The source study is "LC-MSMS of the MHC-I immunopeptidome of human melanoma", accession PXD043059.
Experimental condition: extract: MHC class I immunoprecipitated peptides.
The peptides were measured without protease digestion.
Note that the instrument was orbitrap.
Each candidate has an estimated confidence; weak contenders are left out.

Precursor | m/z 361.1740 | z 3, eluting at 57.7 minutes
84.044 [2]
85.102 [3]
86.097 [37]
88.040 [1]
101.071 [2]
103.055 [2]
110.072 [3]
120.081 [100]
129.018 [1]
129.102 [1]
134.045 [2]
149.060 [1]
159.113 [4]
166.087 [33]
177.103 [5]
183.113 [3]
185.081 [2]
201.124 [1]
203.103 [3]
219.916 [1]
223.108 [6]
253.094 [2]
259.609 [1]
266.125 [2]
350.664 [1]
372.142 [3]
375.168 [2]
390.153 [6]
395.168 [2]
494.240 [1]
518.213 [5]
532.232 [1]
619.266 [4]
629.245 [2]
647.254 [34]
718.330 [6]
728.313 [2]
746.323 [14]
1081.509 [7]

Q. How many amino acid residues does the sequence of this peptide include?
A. 9 residues.

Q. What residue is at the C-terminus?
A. It is phenylalanine (F).

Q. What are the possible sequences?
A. DHHQEVIGF
Estimated probability: 99%

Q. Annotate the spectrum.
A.
ion	m/z
Imm-E-H2O	84.044
Imm-L/I	86.097
a1+	88.040
Imm-Q	101.071
Imm-H	110.072
Imm-F	120.081
y1+	166.087
y2+	223.108
b2+	253.094
b4++	259.609
int. HQ	266.125
b3-H2O+	372.142
b3+	390.153
int. HQE	395.168
int. HQEV	494.240
b4+	518.213
b5-H2O+	629.245
b5+	647.254
a6+	718.330
b6-H2O+	728.313
b6+	746.323
prec+	1081.509

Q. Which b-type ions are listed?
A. b2, b3, b4, b5 and b6.